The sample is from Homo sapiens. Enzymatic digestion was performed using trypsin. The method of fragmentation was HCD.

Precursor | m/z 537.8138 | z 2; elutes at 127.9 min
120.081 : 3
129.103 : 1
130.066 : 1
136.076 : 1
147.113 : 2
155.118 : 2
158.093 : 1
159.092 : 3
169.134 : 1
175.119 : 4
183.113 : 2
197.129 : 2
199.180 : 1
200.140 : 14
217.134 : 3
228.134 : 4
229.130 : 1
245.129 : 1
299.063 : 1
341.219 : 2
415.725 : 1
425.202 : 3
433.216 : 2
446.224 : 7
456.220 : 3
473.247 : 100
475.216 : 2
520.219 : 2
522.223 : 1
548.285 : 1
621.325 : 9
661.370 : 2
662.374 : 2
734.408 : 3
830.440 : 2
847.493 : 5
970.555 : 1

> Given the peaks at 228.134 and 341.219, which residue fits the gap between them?
Gap 113.085: leucine or isoleucine (L/I), residue mass 113.084.

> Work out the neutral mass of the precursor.
1073.613 Da, where the mass equals 2 times (m/z − 1.00728).

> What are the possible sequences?
NIILPVYDK 0.99

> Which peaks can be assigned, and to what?
ion	m/z
y(1) +K	147.113
y(3) +YD	425.202
y(5) +PV	621.325
y(6) +L	734.408
y(7) +I	847.493
b(2) +NI	228.134
b(3) +I	341.219
y(1)-H2O	129.103
a(2)	200.140
int. PVYD	475.216
immonium Y	136.076

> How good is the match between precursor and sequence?
The error is +0.9 ppm, given a calculated m/z of 537.8133.

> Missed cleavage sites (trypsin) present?
No missed cleavages.

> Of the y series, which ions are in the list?
y1, y3, y5, y6 and y7.